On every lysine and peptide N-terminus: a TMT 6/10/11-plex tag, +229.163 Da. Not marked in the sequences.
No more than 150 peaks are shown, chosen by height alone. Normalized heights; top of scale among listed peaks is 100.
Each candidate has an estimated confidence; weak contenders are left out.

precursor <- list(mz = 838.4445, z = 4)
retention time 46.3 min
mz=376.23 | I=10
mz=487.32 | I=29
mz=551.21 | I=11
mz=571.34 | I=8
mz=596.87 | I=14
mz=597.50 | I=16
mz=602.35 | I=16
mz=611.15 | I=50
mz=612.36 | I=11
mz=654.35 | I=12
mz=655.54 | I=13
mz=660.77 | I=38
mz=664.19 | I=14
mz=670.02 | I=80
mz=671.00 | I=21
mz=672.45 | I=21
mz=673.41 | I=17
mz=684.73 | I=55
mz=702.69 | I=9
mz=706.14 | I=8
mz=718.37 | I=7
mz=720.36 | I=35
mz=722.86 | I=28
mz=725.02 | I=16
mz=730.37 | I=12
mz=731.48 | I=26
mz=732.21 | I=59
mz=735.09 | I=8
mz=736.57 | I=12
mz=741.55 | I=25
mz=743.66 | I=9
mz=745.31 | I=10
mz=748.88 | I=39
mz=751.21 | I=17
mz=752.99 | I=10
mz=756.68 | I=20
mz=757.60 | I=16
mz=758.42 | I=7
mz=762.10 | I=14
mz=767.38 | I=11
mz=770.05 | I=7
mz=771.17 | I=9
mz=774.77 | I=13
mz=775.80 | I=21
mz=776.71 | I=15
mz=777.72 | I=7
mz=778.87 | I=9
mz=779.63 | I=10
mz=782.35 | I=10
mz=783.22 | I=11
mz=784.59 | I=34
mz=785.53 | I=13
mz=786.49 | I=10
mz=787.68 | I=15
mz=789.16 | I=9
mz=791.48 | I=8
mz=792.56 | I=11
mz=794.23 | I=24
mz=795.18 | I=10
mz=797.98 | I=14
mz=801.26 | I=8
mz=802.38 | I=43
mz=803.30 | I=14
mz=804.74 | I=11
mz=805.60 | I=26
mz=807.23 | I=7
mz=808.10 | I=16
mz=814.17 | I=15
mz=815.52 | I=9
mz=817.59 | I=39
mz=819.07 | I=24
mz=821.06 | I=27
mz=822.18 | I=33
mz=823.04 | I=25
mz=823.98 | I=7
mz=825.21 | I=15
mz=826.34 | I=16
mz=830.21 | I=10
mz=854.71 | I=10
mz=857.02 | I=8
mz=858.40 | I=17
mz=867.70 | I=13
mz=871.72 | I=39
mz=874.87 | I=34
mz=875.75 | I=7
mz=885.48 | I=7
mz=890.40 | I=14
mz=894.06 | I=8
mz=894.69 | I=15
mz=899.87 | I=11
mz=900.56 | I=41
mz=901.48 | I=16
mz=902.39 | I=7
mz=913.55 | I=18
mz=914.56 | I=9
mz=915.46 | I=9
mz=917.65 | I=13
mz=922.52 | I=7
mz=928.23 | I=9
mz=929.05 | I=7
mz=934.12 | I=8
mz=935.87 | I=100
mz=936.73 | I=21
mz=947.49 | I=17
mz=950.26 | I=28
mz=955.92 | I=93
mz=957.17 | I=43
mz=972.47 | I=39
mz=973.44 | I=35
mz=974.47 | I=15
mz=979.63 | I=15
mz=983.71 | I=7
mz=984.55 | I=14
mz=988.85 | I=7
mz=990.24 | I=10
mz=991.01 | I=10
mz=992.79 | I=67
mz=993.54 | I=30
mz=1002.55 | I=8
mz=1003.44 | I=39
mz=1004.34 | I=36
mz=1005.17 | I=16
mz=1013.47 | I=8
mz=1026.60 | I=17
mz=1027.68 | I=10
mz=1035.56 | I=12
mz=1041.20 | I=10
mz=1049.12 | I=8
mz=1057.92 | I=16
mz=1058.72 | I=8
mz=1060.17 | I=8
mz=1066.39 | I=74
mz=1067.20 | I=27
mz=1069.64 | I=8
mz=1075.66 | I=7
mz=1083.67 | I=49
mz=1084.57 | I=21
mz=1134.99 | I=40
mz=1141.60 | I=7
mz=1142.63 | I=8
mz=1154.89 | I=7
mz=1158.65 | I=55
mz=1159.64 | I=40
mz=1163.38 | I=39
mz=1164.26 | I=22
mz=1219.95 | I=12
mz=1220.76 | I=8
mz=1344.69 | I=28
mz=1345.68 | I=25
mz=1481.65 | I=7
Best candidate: EVLTLQLGHFAGFVGAHWWNQQDAALGR
Posterior probability: 99%
PTMs: only the fixed ones; Chemical formula: C152[13C]4H229N42[15N]O40; Theoretical neutral mass: 3349.7312 Da; Error: +5.3 ppm; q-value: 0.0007; Taxon: Homo sapiens
Assigned peaks: 487.32 = y5, 571.34 = b3, 602.35 = y6, 611.15 = b9++, 670.02 = b17+++, 672.45 = b4, 684.73 = b10++, 730.37 = y7, 805.60 = y14++, 822.18 = b13++, 858.40 = y8, 871.72 = b14++, 894.06 = y24+++, 913.55 = b6, 914.56 = b6 13C, 935.87 = b16++, 957.17 = y17++, 972.47 = y9, 983.71 = y18-H2O++, 992.79 = y18++, 1026.60 = b7, 1027.68 = b7 13C, 1066.39 = y19++, 1083.67 = b8, 1084.57 = b8 13C, 1134.99 = y20++, 1141.60 = y10-NH3, 1158.65 = y10, 1159.64 = y10 13C, 1163.38 = y21++, 1219.95 = y22++, 1344.69 = y11, 1345.68 = y11 13C, 1481.65 = y12

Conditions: Organism: Homo sapiens. Proteins were digested with trypsin. For these measurements the instrument was Orbitrap Fusion Lumos and fragmentation was done by CID. Expect fragment mass errors of up to 0.5 m/z.